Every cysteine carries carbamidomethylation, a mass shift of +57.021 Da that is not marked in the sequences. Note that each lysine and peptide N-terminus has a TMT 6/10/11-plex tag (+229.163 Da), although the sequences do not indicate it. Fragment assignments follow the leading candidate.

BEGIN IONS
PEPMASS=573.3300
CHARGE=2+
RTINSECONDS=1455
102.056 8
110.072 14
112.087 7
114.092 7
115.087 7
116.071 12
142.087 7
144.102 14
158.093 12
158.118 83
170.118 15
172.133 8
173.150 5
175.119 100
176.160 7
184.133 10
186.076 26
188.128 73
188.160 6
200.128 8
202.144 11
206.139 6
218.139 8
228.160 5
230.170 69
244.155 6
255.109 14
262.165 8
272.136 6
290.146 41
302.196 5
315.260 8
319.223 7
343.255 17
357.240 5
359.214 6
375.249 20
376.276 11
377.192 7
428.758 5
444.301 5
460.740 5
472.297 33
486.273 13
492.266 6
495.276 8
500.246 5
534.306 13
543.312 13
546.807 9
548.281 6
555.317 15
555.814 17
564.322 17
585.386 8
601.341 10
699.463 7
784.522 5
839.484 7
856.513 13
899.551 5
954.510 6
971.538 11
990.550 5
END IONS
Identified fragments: {"102.056": "imm(E)", "112.087": "imm(R-NH3)", "158.093": "y1-NH3", "175.119": "y1", "230.170": "intact tag", "272.136": "y2-H2O", "290.146": "y2", "315.260": "a1", "343.255": "b1", "428.758": "b5++", "444.301": "a2", "472.297": "b2", "486.273": "b6++", "500.246": "internal LRDD", "564.322": "precursor-H2O++", "585.386": "b3", "839.484": "b5-NH3", "856.513": "b5", "954.510": "b6-NH3", "971.538": "b6"}
Best match: LELRDDR, probable
Elemental formula: C45[13C]4H85N14[15N]O16 | Share of listed intensity explained: 42% | Bond coverage: 5 of 6 | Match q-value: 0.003 | Organism: Mus musculus | Order not fixed by the main ion series: R4-D5

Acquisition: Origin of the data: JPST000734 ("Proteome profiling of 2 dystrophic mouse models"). Sample organism: Mus musculus. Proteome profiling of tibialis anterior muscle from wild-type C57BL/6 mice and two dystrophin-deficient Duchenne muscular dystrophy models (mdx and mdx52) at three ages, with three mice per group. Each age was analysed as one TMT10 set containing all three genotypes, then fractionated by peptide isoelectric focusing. Conditions of this sample: strain: C57BL/6 background; material: tibialis anterior muscle; health: mixed: healthy and Duchenne muscular dystrophy models; multiplexed genotypes: wild type, mdx, mdx52 (3 mice each); fraction: IEF fraction 45. Proteolytic enzyme: trypsin. Fragmentation: HCD; instrument: Q Exactive.